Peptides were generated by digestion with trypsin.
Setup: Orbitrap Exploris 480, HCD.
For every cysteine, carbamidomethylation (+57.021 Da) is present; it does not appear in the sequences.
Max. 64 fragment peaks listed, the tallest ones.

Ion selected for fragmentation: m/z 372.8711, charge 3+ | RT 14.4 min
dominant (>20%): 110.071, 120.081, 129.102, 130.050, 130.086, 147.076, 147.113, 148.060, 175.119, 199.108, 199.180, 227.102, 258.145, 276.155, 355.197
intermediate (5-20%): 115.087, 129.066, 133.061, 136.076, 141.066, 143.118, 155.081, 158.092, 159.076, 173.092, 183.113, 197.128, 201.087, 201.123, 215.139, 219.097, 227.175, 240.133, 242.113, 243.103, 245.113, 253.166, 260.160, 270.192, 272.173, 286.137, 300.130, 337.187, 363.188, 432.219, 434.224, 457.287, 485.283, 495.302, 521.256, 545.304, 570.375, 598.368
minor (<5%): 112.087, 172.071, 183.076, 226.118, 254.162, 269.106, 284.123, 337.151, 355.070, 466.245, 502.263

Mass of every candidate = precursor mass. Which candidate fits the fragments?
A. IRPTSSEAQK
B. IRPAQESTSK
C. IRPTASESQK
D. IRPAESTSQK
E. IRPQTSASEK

Option E.

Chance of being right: 0.99
Peaks accounted for: 147.113 [y1+]; 276.155 [y2+]; 363.188 [y3+]; 434.224 [y4+]; 521.256 [y5+]; 502.263 [y9++]; 270.192 [b2+]; 495.302 [b4+]; 129.102 [y1-H2O+]; 130.086 [y1-NH3+]; 258.145 [y2-H2O+]; 173.092 [y3-H2O++]; 253.166 [b2-NH3+]; 175.119 [b3-H2O++]; 112.087 [immonium R-NH3]